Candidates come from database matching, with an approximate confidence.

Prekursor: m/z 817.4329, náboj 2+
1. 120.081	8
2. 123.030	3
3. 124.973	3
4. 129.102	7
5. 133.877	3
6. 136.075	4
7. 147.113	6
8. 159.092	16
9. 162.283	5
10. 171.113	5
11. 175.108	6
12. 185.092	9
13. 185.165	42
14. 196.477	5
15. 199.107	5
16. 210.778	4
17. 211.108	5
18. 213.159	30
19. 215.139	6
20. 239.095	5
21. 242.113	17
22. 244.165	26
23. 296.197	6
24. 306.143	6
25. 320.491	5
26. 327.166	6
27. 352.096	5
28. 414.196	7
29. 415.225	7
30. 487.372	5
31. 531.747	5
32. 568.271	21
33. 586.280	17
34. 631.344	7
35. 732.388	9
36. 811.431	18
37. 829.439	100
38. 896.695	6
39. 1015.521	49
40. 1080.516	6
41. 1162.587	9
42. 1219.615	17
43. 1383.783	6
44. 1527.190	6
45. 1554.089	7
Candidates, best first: {"VLTTGFWPTQSATPK": 0.99}
Theoretical neutral mass: 1632.8512 Da | Precursor mass error: +0.1 ppm | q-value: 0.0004 | Precursor neutral mass: 1632.851 Da | Order not shown by the fragments: V1-L2, Q10-T13
Marked peaks:
1. 120.081	8 imm F
2. 123.030	3 unknown
3. 124.973	3 unknown
4. 129.102	7 y_1-H2O
5. 133.877	3 unknown
6. 136.075	4 unknown
7. 147.113	6 y_1
8. 159.092	16 imm W
9. 162.283	5 unknown
10. 171.113	5 int. PT-CO
11. 175.108	6 unknown
12. 185.092	9 unknown
13. 185.165	42 a_2
14. 196.477	5 unknown
15. 199.107	5 int. PT
16. 210.778	4 unknown
17. 211.108	5 unknown
18. 213.159	30 b_2
19. 215.139	6 int. LT
20. 239.095	5 unknown
21. 242.113	17 unknown
22. 244.165	26 y_2
23. 296.197	6 b_3-H2O
24. 306.143	6 int. TGF
25. 320.491	5 unknown
26. 327.166	6 int. PTQ
27. 352.096	5 unknown
28. 414.196	7 int. PTQS
29. 415.225	7 y_8++
30. 487.372	5 unknown
31. 531.747	5 unknown
32. 568.271	21 unknown
33. 586.280	17 int. PTQSAT
34. 631.344	7 y_6
35. 732.388	9 y_7
36. 811.431	18 y_8-H2O
37. 829.439	100 y_8
38. 896.695	6 unknown
39. 1015.521	49 y_9
40. 1080.516	6 unknown
41. 1162.587	9 y_10
42. 1219.615	17 y_11
43. 1383.783	6 unknown
44. 1527.190	6 unknown
45. 1554.089	7 unknown

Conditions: Proteolysis was carried out with trypsin. Instrument = Orbitrap Fusion.